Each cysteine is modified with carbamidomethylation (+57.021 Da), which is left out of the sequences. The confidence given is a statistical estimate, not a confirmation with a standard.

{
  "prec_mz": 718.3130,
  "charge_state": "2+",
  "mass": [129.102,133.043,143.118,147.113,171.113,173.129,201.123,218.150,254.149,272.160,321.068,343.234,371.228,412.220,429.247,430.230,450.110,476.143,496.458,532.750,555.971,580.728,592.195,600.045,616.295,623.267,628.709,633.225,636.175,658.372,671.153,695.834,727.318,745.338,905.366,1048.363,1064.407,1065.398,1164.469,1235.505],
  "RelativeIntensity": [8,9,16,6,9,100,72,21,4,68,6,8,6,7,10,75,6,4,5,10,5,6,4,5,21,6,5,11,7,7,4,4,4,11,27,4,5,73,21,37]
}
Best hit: TVAVCCEGEPN(deam)AK, high, 98%
Modifications: deamidation on N11 | Molecular formula: C57H94N16O23S2 | Cleavages seen: 9 of 12 | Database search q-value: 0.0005 | Protein: 3-methylcrotonyl-CoA carboxylase, putative (Tb08.10K10.840, Q57YQ4) | Residues: 38-50 | Species: Trypanosoma brucei | Neutral mass: 1434.611 Da
Fragment ions: y1-H2O (129.102); imm(C(cam)) (133.043); VA-CO internal (143.118); y1 (147.113); VA internal (171.113); a2 (173.129); b2 (201.123); y2 (218.150); b3-H2O (254.149); b3 (272.160); CC internal (321.068); a4 (343.234); b4 (371.228); y4-H2O (412.220); y4 (430.230); CCE internal (450.110); CEGE internal (476.143); y6 (616.295); y7 (745.338); y8 (905.366); y9-NH3 (1048.363); y9 (1065.398); y10 (1164.469); y11 (1235.505)

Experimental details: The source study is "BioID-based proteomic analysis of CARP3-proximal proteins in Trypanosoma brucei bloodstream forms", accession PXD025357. The sample material stems from Trypanosoma brucei. Experimental condition: material: cells; time: bloodstream form. Proteolytic enzyme: trypsin. The instrument in this experiment was Q Exactive. Multiply charged fragments may be listed at their singly charged m/z, since the data were charge-deconvoluted.